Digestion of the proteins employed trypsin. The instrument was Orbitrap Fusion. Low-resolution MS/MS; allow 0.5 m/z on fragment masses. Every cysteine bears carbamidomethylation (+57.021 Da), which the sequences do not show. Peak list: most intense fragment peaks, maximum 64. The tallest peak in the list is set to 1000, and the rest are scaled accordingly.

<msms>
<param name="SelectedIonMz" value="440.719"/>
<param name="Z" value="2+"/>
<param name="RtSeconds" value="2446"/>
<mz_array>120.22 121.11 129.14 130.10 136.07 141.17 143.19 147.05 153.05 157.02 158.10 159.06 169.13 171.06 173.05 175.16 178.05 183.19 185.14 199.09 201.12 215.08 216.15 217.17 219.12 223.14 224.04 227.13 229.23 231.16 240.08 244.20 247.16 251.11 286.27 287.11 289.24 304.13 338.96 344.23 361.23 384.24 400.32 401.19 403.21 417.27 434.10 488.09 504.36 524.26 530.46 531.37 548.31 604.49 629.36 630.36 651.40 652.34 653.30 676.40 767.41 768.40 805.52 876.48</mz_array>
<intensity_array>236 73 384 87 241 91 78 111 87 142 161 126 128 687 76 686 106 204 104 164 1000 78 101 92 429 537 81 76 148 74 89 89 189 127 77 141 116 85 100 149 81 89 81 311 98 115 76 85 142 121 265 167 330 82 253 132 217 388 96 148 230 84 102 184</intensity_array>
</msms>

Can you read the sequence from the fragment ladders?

The precursor is at m/z 440.719, its charge is 2+, and its neutral mass is 879.423 Da.

In the y series, reading runs from the C-terminus and begins at water plus a proton (19.018):
y1 175.16: +156.14 = R
y2 361.23: +186.07 = W
y3 524.26: +163.03 = Y
y? 652.34: +128.08 = a gap (could be K/Q, or A + G, in either order)
y? 767.41: +115.07 = D
Delta mass, final y ion to intact peptide (MH+): 113.02 = L/I

b ions, from the N-terminus, starting at a proton (1.007):
b2 229.23: +228.22 = a gap (could be D + L/I, or E + V, or M + P, or N + N, in either order)
b3 286.27: +57.04 = G

Across the two ladders, b 286.27 to the complement of y 524.26: 70.91 = A

The peptide that matches is LDGAYWR, with a calculated mass of 879.424 Da. Note that the steps do not separate L from I.

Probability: 0.99
Identified fragments:
201.12: a2+
175.16: y1+
652.34: y5+
136.07: imm Y
767.41: y6+
158.10: y1-NH3+
344.23: y2-NH3+
229.23: b2+
524.26: y3+
653.30: y5+ isotope
384.24: y6++
768.40: y6+ isotope
361.23: y2+
286.27: b3+